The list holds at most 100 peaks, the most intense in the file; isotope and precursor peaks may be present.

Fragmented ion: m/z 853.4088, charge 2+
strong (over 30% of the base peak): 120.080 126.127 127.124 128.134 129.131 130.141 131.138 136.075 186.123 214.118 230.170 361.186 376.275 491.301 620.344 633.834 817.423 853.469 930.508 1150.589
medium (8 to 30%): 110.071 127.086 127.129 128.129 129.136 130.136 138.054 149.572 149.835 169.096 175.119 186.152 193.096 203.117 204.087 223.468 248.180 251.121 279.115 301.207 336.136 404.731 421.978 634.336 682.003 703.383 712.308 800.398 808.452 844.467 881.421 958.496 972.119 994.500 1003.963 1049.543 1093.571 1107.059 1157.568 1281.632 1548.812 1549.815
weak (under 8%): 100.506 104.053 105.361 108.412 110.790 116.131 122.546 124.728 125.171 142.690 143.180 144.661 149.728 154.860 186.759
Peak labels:
376.275	y1
491.301	y2
620.344	y3
881.421	y5
994.500	y6
1157.568	y7
214.118	b2
361.186	b3
712.308	b6
703.383	y4-CH4SO
817.423	y5-CH4SO
930.508	y6-CH4SO
1093.571	y7-CH4SO
1150.589	y8-CH4SO
1281.632	y9-CH4SO
186.123	a2
336.136	int(FMG)
104.053	imm(M)
120.080	imm(F)
136.075	imm(Y)
230.170	whole tag
126.127	tag reporter
127.124	tag reporter
127.129	tag reporter
128.129	tag reporter
128.134	tag reporter
129.131	tag reporter
129.136	tag reporter
130.136	tag reporter
130.141	tag reporter
131.138	tag reporter
Candidates:
#1 NVFMGYLNM[Oxidation]EDK[TMT6plex]	0.99
PTMs: oxidation on M9 and a TMT 6/10/11-plex tag on K12; Molecular formula: C72[13C]4H117N16[15N]O23S2; Calculated mass: 1704.8054 Da; Error: -1.4 ppm; Share of listed intensity explained: 69%; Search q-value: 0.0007; Taxon: Felis catus; Observed mass: 1704.803 Da

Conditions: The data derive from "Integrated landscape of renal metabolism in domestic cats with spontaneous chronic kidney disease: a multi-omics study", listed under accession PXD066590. The specimen is from Felis catus. Experimental condition: material: kidney cortex. Digestion protease: trypsin. The instrument used was Orbitrap Fusion Lumos.